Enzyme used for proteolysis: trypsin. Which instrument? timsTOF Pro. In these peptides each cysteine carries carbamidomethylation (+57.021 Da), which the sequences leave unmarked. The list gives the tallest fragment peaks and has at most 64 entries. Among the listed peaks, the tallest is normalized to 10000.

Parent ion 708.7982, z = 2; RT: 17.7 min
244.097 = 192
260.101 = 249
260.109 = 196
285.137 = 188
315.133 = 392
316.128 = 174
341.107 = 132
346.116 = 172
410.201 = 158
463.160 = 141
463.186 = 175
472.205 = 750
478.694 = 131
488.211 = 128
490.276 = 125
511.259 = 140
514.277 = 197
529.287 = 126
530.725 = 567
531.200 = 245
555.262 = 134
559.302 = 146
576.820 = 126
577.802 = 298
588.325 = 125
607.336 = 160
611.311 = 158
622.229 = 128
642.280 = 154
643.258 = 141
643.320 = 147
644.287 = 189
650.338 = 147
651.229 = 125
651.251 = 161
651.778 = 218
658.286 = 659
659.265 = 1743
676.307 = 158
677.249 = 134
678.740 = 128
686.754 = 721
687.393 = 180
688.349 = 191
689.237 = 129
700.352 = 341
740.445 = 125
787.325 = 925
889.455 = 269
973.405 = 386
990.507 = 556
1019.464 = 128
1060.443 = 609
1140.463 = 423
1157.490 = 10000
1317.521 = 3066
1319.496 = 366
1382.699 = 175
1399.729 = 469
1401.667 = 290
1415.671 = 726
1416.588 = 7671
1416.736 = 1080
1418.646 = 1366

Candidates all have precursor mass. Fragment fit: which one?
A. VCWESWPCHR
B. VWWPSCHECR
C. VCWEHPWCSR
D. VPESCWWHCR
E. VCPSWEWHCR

Answer: E
Tally of matched b and y ions: 5 for A, 2 for B, 4 for C, 4 for D and 10 for E.

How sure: firm
Peak labels: y3 at 472.205, y4 at 658.286, y5 at 787.325, y6 at 973.405, y7 at 1060.443, y7^2 at 530.725, y8 at 1157.490, y9 at 1317.521, y9^2 at 659.265, b2 at 260.109, y6-NH3^2 at 478.694, y8-NH3 at 1140.463, parent at 1416.588, int WE at 316.128, int CPSW at 531.200